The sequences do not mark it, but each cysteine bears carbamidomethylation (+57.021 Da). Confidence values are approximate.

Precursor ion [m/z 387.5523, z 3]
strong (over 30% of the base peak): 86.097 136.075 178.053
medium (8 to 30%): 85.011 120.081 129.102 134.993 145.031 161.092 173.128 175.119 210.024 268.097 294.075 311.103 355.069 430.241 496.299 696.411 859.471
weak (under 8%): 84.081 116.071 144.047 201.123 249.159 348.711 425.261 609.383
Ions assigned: y1 (175.119), y3 (425.261), y4 (496.299), y5 (609.383), y6 (696.411), y6^2+ (348.711), y7 (859.471), y7^2+ (430.241), a2 (161.092), int. SL-CO (173.128), int. SL (201.123), imm L/I (86.097), imm Y (136.075)
Rank 1: TSLYSLAHLR [confident]
Theoretical neutral mass: 1159.6350 Da
Matched intensity: 45%
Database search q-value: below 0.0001
Protein: N-acetyltransferase (PP_4543, Q88EC3)
Location: 30-39
Precursor neutral mass: 1159.635 Da
Stretches of unproven order: T1-L3, H8-L9

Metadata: The sample was taken from Pseudomonas putida KT2440. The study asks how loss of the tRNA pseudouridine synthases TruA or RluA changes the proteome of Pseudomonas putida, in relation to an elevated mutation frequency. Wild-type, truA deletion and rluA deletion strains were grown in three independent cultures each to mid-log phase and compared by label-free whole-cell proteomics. The sample: strain: PaW85 (KT2440 isogenic); material: whole cells; genotype: truA deletion; medium: M9 glucose + casamino acids; time: mid-log phase. Digested with trypsin. Spectrometer: LTQ Orbitrap XL.